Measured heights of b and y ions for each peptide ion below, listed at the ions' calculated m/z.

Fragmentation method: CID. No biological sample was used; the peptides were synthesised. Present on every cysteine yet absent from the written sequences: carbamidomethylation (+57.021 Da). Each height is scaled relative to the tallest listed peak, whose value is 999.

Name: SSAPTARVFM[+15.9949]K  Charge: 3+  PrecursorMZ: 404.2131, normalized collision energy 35
147.113 , 69 y1+
175.071 , 164 b2+
221.112 , 1 y3++
246.108 , 25 b3+
270.646 , 1 y4++
294.148 , 2 y2+
336.177 , 1 b7++
343.161 , 3 b4+
348.697 , 3 y5++
384.215 , 8 y6++
385.711 , 25 b8++
434.739 , 22 y7++
441.217 , 2 y3+
444.209 , 1 b5+
459.246 , 1 b9++
483.266 , 895 y8++
515.246 , 3 b6+
518.784 , 999 y9++
540.285 , 5 y4+
562.300 , 146 y10++
671.347 , 1 b7+
696.386 , 1 y5+
767.423 , 1 y6+
770.416 , 1 b8+
868.471 , 1 y7+
917.484 , 1 b9+
965.524 , 1 y8+

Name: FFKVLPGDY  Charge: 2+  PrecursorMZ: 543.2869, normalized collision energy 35
182.081 , 56 y1+
295.144 , 58 b2+
297.108 , 29 y2+
318.199 , 1 b5++
354.130 , 12 y3+
366.726 , 3 b6++
395.237 , 3 b7++
396.219 , 3 y7++
423.239 , 31 b3+
451.182 , 999 y4+
452.750 , 118 b8++
469.753 , 8 y8++
522.307 , 58 b4+
564.266 , 51 y5+
635.392 , 775 b5+
663.335 , 34 y6+
732.444 , 27 b6+
789.466 , 33 b7+
791.430 , 197 y7+
904.493 , 132 b8+
938.498 , 13 y8+

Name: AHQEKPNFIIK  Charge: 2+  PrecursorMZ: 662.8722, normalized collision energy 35
209.103 , 485 b2+
260.197 , 164 y2+
337.162 , 357 b3+
346.180 , 20 b6++
366.226 , 11 y6++
373.281 , 111 y3+
403.201 , 125 b7++
430.274 , 21 y7++
466.204 , 446 b4+
476.735 , 56 b8++
520.349 , 191 y4+
533.277 , 918 b9++
558.824 , 359 y9++
589.819 , 564 b10++
594.299 , 277 b5+
627.354 , 371 y10++
634.392 , 87 y5+
691.352 , 9 b6+
731.445 , 999 y6+
805.395 , 44 b7+
859.540 , 577 y7+
952.464 , 118 b8+
988.583 , 610 y8+
1065.548 , 502 b9+
1116.641 , 719 y9+
1178.632 , 263 b10+

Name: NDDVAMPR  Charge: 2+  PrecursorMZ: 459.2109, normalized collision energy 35
175.119 , 15 y1+
230.077 , 211 b2+
272.172 , 400 y2+
287.163 , 7 y5++
344.676 , 27 y6++
345.104 , 210 b3+
402.189 , 80 y7++
403.212 , 343 y3+
444.173 , 708 b4+
474.249 , 999 y4+
515.210 , 199 b5+
573.318 , 226 y5+
646.250 , 188 b6+
688.345 , 354 y6+
743.303 , 6 b7+
803.372 , 26 y7+